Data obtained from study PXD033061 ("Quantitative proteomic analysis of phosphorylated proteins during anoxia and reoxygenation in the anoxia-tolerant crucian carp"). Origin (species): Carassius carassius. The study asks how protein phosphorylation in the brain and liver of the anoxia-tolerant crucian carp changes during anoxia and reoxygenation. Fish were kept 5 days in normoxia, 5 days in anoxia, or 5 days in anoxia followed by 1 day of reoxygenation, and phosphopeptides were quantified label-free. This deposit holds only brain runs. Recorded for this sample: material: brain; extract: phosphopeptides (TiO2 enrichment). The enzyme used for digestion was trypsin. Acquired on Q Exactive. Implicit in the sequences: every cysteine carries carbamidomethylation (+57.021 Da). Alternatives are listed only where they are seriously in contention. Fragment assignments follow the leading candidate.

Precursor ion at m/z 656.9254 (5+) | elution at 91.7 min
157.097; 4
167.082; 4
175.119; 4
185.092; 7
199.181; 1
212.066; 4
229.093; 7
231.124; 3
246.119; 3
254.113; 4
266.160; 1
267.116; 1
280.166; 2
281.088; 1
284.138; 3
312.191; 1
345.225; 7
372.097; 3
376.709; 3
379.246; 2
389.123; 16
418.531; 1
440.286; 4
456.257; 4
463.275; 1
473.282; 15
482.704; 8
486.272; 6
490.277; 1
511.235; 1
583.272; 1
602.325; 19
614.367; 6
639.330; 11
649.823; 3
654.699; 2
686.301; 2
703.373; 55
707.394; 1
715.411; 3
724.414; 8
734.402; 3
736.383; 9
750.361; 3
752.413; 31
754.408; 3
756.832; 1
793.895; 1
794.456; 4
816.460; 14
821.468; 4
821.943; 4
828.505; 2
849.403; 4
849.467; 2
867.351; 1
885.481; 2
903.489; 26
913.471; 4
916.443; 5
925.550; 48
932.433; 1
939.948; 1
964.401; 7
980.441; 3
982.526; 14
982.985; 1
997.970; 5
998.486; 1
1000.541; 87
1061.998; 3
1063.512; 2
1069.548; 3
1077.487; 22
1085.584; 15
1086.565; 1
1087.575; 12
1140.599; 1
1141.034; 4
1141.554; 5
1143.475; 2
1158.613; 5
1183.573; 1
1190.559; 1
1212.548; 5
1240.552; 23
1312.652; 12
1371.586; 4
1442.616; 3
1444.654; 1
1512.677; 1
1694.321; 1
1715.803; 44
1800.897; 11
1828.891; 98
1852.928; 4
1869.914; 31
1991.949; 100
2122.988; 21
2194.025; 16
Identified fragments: no assignments
Call: unknown